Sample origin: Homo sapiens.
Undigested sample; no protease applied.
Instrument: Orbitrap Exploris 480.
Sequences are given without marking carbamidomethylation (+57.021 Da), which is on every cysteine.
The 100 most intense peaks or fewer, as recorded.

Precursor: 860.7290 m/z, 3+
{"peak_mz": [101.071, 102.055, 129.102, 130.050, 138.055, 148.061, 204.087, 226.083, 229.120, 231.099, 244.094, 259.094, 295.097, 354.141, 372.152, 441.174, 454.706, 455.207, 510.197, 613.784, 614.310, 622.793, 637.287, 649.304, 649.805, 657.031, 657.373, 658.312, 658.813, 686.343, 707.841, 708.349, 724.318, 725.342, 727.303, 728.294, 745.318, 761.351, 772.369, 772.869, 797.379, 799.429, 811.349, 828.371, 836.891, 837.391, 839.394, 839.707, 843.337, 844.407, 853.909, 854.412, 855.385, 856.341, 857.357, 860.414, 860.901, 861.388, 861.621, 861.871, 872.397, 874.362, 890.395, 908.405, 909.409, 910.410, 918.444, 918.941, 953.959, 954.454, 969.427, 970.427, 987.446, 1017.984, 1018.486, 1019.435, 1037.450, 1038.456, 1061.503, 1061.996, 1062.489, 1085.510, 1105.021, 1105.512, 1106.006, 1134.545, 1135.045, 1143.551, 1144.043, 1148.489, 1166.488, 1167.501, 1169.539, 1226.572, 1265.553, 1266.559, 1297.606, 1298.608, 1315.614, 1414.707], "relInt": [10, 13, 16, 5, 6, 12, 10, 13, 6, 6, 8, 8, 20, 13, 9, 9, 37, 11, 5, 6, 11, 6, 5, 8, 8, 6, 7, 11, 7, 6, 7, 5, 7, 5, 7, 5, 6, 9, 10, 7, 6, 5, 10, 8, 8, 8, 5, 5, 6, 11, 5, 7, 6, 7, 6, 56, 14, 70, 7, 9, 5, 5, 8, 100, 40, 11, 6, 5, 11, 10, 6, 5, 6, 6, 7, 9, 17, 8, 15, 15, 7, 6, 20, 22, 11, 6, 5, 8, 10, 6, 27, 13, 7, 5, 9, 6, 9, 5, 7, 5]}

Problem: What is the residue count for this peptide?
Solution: The peptide is 23 residues long.

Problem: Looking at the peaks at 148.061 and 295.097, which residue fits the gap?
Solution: The gap is 147.036, which matches methionine (M) with oxidation, residue mass 147.035.

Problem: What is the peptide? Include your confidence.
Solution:
  ENQSSQAELKEAVEEPSSKDVM[+15.9949]E: 0.99

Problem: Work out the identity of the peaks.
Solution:
* 148.061 = y_1
* 295.097 = y_2
* 637.287 = y_5
* 724.318 = y_6
* 811.349 = y_7
* 908.405 = y_8
* 454.706 = y_8^2
* 1037.450 = y_9
* 1166.488 = y_10
* 1265.553 = y_11
* 797.379 = y_14^2
* 853.909 = y_15^2
* 918.444 = y_16^2
* 953.959 = y_17^2
* 1017.984 = y_18^2
* 1061.503 = y_19^2
* 1105.021 = y_20^2
* 244.094 = b_2
* 372.152 = b_3
* 745.318 = b_7
* 874.362 = b_8
* 987.446 = b_9
* 622.793 = b_11^2
* 1315.614 = b_12
* 658.312 = b_12^2
* 1414.707 = b_13
* 707.841 = b_13^2
* 772.369 = b_14^2
* 836.891 = b_15^2
* 1143.551 = b_21^2
* 130.050 = y_1-H2O
* 231.099 = y_2-CH4SO
* 844.407 = y_8-CH4SO
* 890.395 = y_8-H2O
* 1019.435 = y_9-H2O
* 1148.489 = y_10-H2O
* 226.083 = b_2-H2O
* 354.141 = b_3-H2O
* 441.174 = b_4-H2O
* 727.303 = b_7-H2O
* 728.294 = b_7-NH3
* 856.341 = b_8-H2O
* 969.427 = b_9-H2O
* 1226.572 = b_11-H2O
* 613.784 = b_11-H2O^2
* 1297.606 = b_12-H2O
* 649.304 = b_12-H2O^2
* 649.805 = b_12-NH3^2
* 828.371 = b_15-NH3^2
* 1085.510 = b_20-NH3^2
* 1134.545 = b_21-H2O^2
* 102.055 = a_1
* 839.394 = precursor-CH4SO^3
* 229.120 = internal-VE
* 259.094 = internal-EE
* 101.071 = imm Q
* 455.207 = y_8^2 M+1
* 658.813 = b_12^2 M+1
* 708.349 = b_13^2 M+1
* 772.869 = b_14^2 M+1
* 837.391 = b_15^2 M+1
* 854.412 = y_15^2 M+1
* 909.409 = y_8 M+1
* 910.410 = y_8 M+2
* 918.941 = y_16^2 M+1
* 954.454 = y_17^2 M+1
* 970.427 = b_9-H2O M+1
* 1018.486 = y_18^2 M+1
* 1038.456 = y_9 M+1
* 1061.996 = y_19^2 M+1
* 1062.489 = y_19^2 M+2
* 1135.045 = b_21-H2O^2 M+1
* 1144.043 = b_21^2 M+1
* 1266.559 = y_11 M+1
* 1298.608 = b_12-H2O M+1

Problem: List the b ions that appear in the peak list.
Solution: b2, b3, b7, b8, b9, b11, b12, b13, b14, b15 and b21.